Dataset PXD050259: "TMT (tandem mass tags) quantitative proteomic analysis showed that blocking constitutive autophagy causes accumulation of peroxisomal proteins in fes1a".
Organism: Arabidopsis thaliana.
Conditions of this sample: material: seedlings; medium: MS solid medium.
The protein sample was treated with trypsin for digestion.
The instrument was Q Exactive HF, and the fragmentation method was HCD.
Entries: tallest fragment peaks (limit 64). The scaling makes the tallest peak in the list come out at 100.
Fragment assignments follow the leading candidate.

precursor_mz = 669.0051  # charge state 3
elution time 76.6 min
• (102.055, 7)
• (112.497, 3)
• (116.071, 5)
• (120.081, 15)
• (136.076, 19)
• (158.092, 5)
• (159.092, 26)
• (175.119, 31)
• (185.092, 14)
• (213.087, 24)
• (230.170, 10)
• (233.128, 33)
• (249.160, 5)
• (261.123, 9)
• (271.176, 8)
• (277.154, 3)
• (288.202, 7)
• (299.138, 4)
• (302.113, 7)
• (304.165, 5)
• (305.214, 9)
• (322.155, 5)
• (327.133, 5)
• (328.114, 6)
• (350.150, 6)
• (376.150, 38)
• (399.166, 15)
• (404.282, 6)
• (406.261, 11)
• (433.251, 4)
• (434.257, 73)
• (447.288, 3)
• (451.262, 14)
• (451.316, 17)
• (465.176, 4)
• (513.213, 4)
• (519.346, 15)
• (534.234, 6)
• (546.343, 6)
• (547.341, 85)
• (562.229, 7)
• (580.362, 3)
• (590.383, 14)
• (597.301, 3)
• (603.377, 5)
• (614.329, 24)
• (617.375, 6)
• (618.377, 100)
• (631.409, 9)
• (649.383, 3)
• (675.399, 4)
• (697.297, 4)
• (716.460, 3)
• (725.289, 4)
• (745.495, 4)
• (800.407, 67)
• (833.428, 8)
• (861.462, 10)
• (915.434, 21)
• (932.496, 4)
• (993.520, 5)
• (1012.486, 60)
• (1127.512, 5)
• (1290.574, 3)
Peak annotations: b3 at 618.377 | b2 at 547.341 | b1 at 434.257 | y5 at 800.407 | y7 at 1012.486 | internal PYD at 376.150 | internal PY-CO at 233.128 | y1 at 175.119 | imm(W) at 159.092 | internal DP at 213.087 | y4 at 614.329 | y6 at 915.434 | imm(Y) at 136.076 | a2 at 519.346 | internal PDW at 399.166 | internal DP-CO at 185.092 | a3 at 590.383 | y3 at 451.262 | a1 at 406.261 | whole tag at 305.214 | internal PY at 261.123 | y2-NH3 at 271.176 | y2 at 288.202 | imm(E) at 102.055 | internal DW at 302.113 | internal PDWY at 562.229 | internal WY at 350.150 | internal DPD at 328.114 | y8 at 1127.512 | internal YI-CO at 249.160 | b6 at 993.520 | internal WY-CO at 322.155 | y1-NH3 at 158.092 | internal YY at 327.133 | internal DWY at 465.176 | internal WYY at 513.213 | internal PDWYY at 725.289 | internal YY-CO at 299.138 | internal YI at 277.154 | y4-NH3 at 597.301 | y9 at 1290.574
Top candidate: [TMTpro]-ELAPYDPDWYYIR (very high)
Molecular formula: C90[13C]7H134N18[15N]2O26; Monoisotopic mass: 2003.9954 Da; Intensity explained: 85%; Order taken from the database: none